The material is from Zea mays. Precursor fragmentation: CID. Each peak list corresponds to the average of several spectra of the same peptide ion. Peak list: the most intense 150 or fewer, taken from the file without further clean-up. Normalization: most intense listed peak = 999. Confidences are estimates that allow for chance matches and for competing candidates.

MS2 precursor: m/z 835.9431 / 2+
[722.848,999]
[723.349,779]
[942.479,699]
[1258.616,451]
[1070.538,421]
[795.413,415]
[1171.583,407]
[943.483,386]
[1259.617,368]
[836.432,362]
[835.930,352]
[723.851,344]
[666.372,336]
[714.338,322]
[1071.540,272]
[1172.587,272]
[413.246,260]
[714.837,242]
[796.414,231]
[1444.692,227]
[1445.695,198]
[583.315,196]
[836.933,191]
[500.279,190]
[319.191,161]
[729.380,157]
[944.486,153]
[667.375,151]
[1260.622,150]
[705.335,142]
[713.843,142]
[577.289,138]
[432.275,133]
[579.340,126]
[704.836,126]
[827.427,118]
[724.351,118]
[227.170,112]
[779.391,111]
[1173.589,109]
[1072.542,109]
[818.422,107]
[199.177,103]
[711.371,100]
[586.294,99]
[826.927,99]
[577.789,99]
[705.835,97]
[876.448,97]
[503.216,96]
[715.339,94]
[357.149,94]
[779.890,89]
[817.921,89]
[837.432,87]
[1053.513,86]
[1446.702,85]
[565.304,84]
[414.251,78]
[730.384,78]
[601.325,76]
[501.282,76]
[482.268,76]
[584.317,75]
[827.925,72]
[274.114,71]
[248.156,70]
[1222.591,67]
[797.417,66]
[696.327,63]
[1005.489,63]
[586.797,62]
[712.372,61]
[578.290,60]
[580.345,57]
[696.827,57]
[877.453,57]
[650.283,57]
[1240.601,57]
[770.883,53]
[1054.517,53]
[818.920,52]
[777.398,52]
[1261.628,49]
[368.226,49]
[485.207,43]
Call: LIWSTQFESFLATK, probability 0.99
Formula: C80H119N17O22
Matched intensity: 92%
Backbone bonds with an ion: 12 of 13
Fragment assignments:
248.156  y(2)
319.191  y(3)
432.275  y(4)
579.340  y(5)
666.372  y(6)
795.413  y(7)
942.479  y(8)
1070.538  y(9)
1171.583  y(10)
586.294  y(10) 2+
1258.616  y(11)
1444.692  y(12)
722.848  y(12) 2+
779.391  y(13) 2+
227.170  b(2)
413.246  b(3)
500.279  b(4)
601.325  b(5)
729.380  b(6)
876.448  b(7)
1005.489  b(8)
777.398  y(7)-H2O
1053.513  y(9)-NH3
577.289  y(10)-H2O 2+
1240.601  y(11)-H2O
713.843  y(12)-H2O 2+
714.338  y(12)-NH3 2+
770.883  y(13)-NH3 2+
482.268  b(4)-H2O
583.315  b(5)-H2O
711.371  b(6)-H2O
199.177  a(2)
826.927  p-H2O 2+
835.930  p 2+
274.114  WS internal
503.216  WSTQ internal
414.251  b(3) M+1
501.282  b(4) M+1
577.789  y(10)-H2O 2+ M+1
578.290  y(10)-H2O 2+ M+2
580.345  y(5) M+1
584.317  b(5)-H2O M+1
586.797  y(10) 2+ M+1
667.375  y(6) M+1
712.372  b(6)-H2O M+1
714.837  y(12)-NH3 2+ M+1
715.339  y(12)-NH3 2+ M+2
723.349  y(12) 2+ M+1
723.851  y(12) 2+ M+2
724.351  y(12) 2+ M+3
730.384  b(6) M+1
779.890  y(13) 2+ M+1
796.414  y(7) M+1
797.417  y(7) M+2
827.427  p-H2O 2+ M+1
827.925  p-H2O 2+ M+2
836.432  p 2+ M+1
836.933  p 2+ M+2
837.432  p 2+ M+3
877.453  b(7) M+1
943.483  y(8) M+1
944.486  y(8) M+2
1054.517  y(9)-NH3 M+1
1071.540  y(9) M+1
1072.542  y(9) M+2
1172.587  y(10) M+1
1173.589  y(10) M+2
1259.617  y(11) M+1
1260.622  y(11) M+2
1261.628  y(11) M+3
1445.695  y(12) M+1
1446.702  y(12) M+2